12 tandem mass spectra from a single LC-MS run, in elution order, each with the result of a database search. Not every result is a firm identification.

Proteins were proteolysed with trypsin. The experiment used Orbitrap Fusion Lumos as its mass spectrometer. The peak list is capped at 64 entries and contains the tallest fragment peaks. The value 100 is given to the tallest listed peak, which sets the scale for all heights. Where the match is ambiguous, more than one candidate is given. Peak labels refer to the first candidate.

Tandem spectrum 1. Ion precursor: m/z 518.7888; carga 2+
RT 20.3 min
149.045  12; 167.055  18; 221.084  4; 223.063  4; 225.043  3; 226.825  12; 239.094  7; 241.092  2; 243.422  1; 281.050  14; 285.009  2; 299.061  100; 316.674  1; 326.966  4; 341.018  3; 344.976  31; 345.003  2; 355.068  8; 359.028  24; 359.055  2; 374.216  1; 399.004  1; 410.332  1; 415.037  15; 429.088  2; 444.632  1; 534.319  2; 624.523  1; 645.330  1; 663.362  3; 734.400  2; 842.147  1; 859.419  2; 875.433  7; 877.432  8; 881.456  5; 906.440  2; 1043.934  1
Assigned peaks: 374.216 is y3 +AQR | 645.330 is y6 +AAQ[+0.9840] | 534.319 is b3 +[+304.2071]-SAA | 663.362 is b4 +Q[+0.9840] | 734.400 is b5 +A
Putative peptide: [+304.2071]-SAAQ[+0.9840]AQR
Estimated probability: 65%

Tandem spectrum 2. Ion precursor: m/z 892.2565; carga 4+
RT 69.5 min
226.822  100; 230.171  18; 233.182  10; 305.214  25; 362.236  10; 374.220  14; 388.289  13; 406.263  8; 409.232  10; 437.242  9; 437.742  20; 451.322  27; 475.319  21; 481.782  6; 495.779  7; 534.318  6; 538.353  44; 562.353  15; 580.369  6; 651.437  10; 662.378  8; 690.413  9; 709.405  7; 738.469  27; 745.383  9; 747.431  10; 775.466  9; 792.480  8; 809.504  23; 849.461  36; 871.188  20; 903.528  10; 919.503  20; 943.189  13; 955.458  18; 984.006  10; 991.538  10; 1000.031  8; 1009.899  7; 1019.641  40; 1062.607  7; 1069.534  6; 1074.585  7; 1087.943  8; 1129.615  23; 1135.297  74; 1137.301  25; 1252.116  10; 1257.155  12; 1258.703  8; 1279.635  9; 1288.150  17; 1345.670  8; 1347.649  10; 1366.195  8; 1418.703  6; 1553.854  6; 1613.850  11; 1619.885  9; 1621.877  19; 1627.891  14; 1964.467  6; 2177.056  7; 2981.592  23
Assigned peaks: 451.322 is y1 +K[+304.2071] | 538.353 is y2 +S | 651.437 is y3 +I | 738.469 is y4 +S | 809.504 is y5 +A | 1019.641 is y7 +PL | 792.480 is y13(3+) | 406.263 is b1 +[+304.2071]-T | 534.318 is b2 +Q | 662.378 is b3 +Q | 775.466 is b4 +I | 903.528 is b5 +Q | 984.006 is b12(2+) | 849.461 is b14(3+) +K[+304.2071]F | 919.503 is b16(3+) +PL | 943.189 is b17(3+) +A | 1009.899 is b19(3+) +SI | 305.214 is intact tag
Putative peptide: [+304.2071]-TQQIQGDDNK[+304.2071]DDK[+304.2071]FPLASISK[+304.2071] at M+1
Estimated probability: 99%
Organism: Bdellovibrio bacteriovorus

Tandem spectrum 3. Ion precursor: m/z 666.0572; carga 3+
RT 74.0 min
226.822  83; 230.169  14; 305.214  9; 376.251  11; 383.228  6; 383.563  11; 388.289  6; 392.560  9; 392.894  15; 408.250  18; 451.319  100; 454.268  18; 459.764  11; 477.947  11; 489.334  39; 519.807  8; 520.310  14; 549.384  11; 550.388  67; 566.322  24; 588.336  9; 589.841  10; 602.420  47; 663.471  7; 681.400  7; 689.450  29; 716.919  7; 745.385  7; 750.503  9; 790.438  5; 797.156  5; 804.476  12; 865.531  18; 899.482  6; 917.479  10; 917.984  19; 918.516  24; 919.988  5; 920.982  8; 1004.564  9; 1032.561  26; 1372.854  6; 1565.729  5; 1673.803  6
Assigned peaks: 451.319 is y1 +K[+304.2071] | 550.388 is y2 +V | 663.471 is y3 +L | 750.503 is y4 +S | 865.531 is y5 +D | 376.251 is b1 +[+304.2071]-A | 489.334 is b2 +I | 602.420 is b3 +I | 689.450 is b4 +S | 804.476 is b5 +S[+27.9949] | 918.516 is b7 +GG | 1032.561 is b8 +N | 588.336 is y9-NH3(2+) | 1004.564 is a8 | 305.214 is intact tag
Putative peptide: [+304.2071]-AIISS[+27.9949]GGNVDSLVK[+304.2071]
Estimated probability: 85%
Precursor mass error: +0.0 ppm

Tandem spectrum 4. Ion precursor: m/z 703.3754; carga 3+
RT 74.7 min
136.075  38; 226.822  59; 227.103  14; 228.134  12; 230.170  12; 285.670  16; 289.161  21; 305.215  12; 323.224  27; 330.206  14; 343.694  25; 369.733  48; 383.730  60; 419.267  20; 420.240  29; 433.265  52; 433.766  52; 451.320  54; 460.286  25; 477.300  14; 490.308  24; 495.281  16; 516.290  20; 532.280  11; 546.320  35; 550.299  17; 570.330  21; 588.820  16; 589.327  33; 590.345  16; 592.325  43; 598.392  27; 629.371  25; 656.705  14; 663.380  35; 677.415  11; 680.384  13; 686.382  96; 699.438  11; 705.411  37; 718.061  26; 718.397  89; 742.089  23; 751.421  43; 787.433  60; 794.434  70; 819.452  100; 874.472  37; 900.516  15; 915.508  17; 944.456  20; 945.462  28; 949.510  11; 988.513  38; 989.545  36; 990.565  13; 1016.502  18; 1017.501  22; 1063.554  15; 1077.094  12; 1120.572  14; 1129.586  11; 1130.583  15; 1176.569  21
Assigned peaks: 289.161 is y3 +GGR | 516.290 is y5 +NI | 629.371 is y6 +L | 787.433 is y8 +SA | 874.472 is y9 +S | 988.513 is y10 +N | 1176.569 is y12 +GM | 477.300 is b2 +[+304.2071]-TA | 592.325 is b3 +S[+27.9949] | 705.411 is b4 +I | 819.452 is b5 +N | 989.545 is b7 +LG | 915.508 is b6-NH3 | 677.415 is a4 | 228.134 is int IGG | 305.215 is intact tag
Putative peptide: [+304.2071]-TAS[+27.9949]INLGMNSSALNIGGR
Estimated probability: 85%
Precursor mass error: +1.3 ppm
Organism: Bdellovibrio bacteriovorus

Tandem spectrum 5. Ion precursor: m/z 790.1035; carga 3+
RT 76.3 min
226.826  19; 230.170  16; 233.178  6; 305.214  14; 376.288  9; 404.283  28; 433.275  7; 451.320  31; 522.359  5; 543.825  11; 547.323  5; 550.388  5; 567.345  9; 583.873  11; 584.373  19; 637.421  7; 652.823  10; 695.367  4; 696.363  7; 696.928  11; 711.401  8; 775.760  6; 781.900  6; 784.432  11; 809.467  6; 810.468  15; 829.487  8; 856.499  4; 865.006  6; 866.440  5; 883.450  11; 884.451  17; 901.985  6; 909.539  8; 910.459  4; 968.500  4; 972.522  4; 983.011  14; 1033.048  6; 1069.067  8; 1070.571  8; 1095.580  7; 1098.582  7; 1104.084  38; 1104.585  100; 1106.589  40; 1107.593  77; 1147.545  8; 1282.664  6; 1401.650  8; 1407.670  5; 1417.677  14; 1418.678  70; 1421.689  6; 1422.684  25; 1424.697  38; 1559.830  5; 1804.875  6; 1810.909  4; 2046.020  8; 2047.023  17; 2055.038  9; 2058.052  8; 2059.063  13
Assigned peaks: no assignments
Putative peptide: no confident match

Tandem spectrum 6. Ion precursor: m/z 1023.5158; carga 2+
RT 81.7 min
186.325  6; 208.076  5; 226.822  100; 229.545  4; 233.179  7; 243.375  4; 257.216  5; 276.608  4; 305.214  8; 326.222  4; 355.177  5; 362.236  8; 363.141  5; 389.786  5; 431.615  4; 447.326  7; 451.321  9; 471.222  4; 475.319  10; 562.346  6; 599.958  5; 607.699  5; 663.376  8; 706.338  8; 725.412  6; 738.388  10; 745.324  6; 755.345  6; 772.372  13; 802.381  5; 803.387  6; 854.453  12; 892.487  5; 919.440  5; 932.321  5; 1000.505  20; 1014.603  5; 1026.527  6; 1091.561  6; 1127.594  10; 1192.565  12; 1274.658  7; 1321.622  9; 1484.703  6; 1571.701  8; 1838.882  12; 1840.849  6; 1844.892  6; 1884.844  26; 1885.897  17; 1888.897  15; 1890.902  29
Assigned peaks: 772.372 is y7 | 919.440 is y8 +F | 1192.565 is y11 +TAT | 1321.622 is y12 +E | 1484.703 is y13 +Y | 1571.701 is y14 +S | 362.236 is b1 +[+304.2071]-G | 475.319 is b2 +I | 562.346 is b3 +S | 725.412 is b4 +Y | 854.453 is b5 +E | 1026.527 is b7 +TA | 1127.594 is b8 +T | 1274.658 is b9 +F | 471.222 is y5-H2O | 755.345 is y7-NH3 | 447.326 is a2 | 355.177 is int PWA | 305.214 is intact tag
Putative peptide: [+304.2071]-GISYETATFPWAAS[+27.9949]GR
Estimated probability: 80%

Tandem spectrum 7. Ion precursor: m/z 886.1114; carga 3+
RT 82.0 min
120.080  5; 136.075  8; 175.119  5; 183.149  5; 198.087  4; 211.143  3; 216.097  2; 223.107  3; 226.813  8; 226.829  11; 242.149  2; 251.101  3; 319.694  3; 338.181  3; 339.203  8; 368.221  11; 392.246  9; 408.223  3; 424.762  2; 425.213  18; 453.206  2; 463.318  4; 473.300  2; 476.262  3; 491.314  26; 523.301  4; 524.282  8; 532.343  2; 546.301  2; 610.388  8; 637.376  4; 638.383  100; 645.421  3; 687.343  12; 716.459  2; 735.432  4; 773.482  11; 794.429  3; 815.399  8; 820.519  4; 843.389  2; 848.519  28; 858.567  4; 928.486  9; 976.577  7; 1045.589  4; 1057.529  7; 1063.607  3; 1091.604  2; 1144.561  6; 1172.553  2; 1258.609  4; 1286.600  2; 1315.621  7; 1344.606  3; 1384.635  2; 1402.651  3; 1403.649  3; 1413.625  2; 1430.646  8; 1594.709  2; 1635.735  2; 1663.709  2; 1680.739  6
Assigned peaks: 175.119 is y1 +R | 338.181 is y2 +Y | 425.213 is y3 +S | 524.282 is y4 +V | 687.343 is y5 +Y | 815.399 is y6 +Q | 928.486 is y7 +L | 1057.529 is y8 +E | 1144.561 is y9 +S | 1258.609 is y10 +N | 1315.621 is y11 +G | 1430.646 is y12 +S[+27.9949] | 1680.739 is y14 +SY | 392.246 is b1 +[+304.2071]-S | 491.314 is b2 +V | 638.383 is b3 +F | 735.432 is b4 +P | 848.519 is b5 +I | 976.577 is b6 +Q | 1063.607 is b7 +S | 1413.625 is y12-NH3 | 1663.709 is y14-NH3 | 473.300 is b2-H2O | 1045.589 is b7-H2O | 463.318 is a2 | 610.388 is a3 | 820.519 is a5 | 183.149 is int PI-CO | 198.087 is int QS-H2O | 211.143 is int PI | 216.097 is int QS | 223.107 is int SY-CO | 242.149 is int IQ | 251.101 is int SY | 339.203 is int PIQ | 120.080 is F immonium | 136.075 is Y immonium
Putative peptide: [+304.2071]-SVFPIQSYS[+27.9949]GNSELQYVSYR
Estimated probability: 70%
Runners-up: [+304.2071]-SVFPIQS[+27.9949]YSGNSELQYVSYR - 15%

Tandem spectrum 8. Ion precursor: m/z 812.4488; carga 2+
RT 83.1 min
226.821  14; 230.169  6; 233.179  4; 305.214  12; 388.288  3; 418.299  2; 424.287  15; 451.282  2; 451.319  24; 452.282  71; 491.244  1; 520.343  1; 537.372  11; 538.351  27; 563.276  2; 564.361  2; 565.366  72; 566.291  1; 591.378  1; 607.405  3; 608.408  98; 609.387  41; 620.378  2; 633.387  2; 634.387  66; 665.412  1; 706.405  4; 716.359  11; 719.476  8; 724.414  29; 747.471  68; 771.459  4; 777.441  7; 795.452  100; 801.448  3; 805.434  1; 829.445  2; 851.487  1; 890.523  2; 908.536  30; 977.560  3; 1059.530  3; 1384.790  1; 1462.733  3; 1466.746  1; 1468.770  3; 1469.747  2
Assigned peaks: 451.319 is y1 +K[+304.2071] | 538.351 is y2 +S | 609.387 is y3 +A | 724.414 is y4 +D | 795.452 is y5 +A | 908.536 is y6 +I | 1059.530 is y7 +C[+47.9847] | 452.282 is b1 +[+304.2071]-F | 565.366 is b2 +I | 716.359 is b3 +C[+47.9847] | 829.445 is b4 +I | 520.343 is y2-H2O | 591.378 is y3-H2O | 706.405 is y4-H2O | 777.441 is y5-H2O | 890.523 is y6-H2O | 424.287 is a1 | 537.372 is a2 | 801.448 is a4 | 305.214 is intact tag
Putative peptide: [+304.2071]-FIC[+47.9847]IADASK[+304.2071]
Estimated probability: 90%
Precursor mass error: -0.3 ppm

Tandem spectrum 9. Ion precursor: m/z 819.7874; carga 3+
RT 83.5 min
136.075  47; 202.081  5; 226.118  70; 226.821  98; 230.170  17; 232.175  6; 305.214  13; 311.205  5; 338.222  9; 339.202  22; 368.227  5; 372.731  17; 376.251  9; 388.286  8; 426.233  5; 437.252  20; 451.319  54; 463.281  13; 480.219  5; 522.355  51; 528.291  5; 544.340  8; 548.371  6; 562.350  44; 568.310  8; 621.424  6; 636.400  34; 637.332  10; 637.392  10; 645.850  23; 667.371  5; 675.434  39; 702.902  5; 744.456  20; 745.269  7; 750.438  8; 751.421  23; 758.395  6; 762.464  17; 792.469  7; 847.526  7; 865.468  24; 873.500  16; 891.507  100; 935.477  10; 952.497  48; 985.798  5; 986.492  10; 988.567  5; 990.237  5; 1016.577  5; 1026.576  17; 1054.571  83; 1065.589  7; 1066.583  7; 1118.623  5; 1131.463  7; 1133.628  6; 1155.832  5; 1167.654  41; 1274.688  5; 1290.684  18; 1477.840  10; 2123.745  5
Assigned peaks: 451.319 is y1 +K[+304.2071] | 522.355 is y2 +A | 636.400 is y3 +N | 751.421 is y4 +N[+0.9840] | 865.468 is y5 +N | 952.497 is y6 +S | 1065.589 is y7 +I | 1290.684 is y9 +PQ | 645.850 is y9(2+) | 376.251 is b1 +[+304.2071]-A | 463.281 is b2 +S | 562.350 is b3 +V | 675.434 is b4 +L | 762.464 is b5 +S | 891.507 is b6 +E | 1054.571 is b7 +Y | 1167.654 is b8 +L | 935.477 is y6-NH3 | 637.332 is y9-NH3(2+) | 544.340 is b3-H2O | 744.456 is b5-H2O | 873.500 is b6-H2O | 1026.576 is a7 | 202.081 is int SN | 226.118 is int PQ | 339.202 is int LPQ | 426.233 is int PQIS | 136.075 is Y immonium | 305.214 is intact tag | 1066.583 is y7 13C
Putative peptide: [+304.2071]-ASVLSEYLPQISNN[+0.9840]NAK[+304.2071]
Estimated probability: 75%
Runners-up: [+304.2071]-ASVLSEYLPQISNNN[+0.9840]AK[+304.2071] - 15%; [+304.2071]-ASVLSEYLPQISN[+0.9840]NNAK[+304.2071] - 5%
Organism: Bdellovibrio bacteriovorus

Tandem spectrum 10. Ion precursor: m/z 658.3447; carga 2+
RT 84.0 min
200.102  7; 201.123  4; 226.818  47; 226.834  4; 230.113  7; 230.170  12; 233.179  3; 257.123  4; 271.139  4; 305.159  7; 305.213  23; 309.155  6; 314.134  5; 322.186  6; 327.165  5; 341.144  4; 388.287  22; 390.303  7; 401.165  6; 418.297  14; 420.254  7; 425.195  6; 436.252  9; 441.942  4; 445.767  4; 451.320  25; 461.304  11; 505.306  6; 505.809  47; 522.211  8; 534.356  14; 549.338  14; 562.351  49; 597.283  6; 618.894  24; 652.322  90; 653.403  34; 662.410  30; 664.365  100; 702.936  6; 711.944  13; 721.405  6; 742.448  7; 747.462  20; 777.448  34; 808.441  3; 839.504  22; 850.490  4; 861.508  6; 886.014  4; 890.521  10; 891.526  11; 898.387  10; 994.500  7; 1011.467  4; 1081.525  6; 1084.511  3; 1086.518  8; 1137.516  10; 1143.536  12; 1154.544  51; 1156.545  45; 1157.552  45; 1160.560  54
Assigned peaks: 322.186 is y2 +FR | 425.195 is y3 +C | 652.322 is y5 +LN | 898.387 is y7 +MD | 418.297 is b1 +[+304.2071]-L | 549.338 is b2 +M | 664.365 is b3 +D | 777.448 is b4 +L | 994.500 is b6 +NC | 305.159 is y2-NH3 | 522.211 is y4-NH3 | 390.303 is a1 | 305.213 is intact tag
Putative peptide: [+304.2071]-LMDLNCFR
Estimated probability: 99%
Precursor mass error: -0.0 ppm
Organism: Bdellovibrio bacteriovorus

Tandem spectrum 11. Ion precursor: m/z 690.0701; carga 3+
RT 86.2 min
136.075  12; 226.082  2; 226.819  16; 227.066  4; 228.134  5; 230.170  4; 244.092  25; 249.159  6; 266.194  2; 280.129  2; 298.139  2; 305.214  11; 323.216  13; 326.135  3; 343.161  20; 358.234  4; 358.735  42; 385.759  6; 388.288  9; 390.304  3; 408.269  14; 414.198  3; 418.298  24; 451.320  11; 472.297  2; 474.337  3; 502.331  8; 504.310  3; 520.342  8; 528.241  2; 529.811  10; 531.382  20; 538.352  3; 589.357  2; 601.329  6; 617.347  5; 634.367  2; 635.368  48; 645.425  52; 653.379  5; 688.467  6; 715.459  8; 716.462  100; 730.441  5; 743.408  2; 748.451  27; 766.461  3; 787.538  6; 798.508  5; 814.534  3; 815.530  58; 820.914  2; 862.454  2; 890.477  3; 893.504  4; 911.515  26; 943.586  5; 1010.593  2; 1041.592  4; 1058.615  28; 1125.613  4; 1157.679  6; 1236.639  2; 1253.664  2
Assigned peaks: no assignments
Putative peptide: none found

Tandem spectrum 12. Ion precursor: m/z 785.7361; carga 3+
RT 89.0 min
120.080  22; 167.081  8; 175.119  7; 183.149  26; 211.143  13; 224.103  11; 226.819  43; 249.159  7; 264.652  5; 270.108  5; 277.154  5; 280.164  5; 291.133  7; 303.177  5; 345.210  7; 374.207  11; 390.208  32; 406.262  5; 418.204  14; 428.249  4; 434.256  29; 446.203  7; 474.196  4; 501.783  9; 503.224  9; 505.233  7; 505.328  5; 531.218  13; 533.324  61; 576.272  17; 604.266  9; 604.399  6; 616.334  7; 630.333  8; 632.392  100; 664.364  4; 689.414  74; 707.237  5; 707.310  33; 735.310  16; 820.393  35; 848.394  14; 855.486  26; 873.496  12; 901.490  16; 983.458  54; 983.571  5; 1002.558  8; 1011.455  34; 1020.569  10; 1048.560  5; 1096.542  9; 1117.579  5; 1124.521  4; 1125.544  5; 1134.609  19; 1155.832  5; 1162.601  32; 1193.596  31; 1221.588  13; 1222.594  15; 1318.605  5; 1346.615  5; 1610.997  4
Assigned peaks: no assignments
Putative peptide: no peptide assigned